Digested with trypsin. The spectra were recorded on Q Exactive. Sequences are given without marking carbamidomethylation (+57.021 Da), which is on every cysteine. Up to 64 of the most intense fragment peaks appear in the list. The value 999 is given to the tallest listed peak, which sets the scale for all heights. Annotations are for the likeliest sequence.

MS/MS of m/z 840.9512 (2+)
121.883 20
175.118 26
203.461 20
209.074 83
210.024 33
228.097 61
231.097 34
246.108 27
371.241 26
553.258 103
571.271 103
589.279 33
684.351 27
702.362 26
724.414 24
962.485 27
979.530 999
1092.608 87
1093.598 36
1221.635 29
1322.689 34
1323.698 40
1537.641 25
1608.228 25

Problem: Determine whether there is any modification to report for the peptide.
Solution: None to report.

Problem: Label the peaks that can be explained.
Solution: 175.118: y1 +R; 371.241: y3 +PV; 724.414: y6 +PQQ; 979.530: y9 +PTG; 1092.608: y10 +I; 1221.635: y11 +E; 1322.689: y12 +T; 246.108: b3 +STG; 589.279: b6 +LTE; 702.362: b7 +I; 962.485: y9-NH3; 228.097: b3-H2O; 571.271: b6-H2O; 684.351: b7-H2O; 231.097: int TE; 1323.698: y12 M+1

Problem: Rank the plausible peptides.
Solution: STGLTEIPTGPQQPVR (0.99)

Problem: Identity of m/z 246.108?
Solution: The ion observed at m/z 246.108 is b3. It represents the first 3 residues (STG), charge 1+.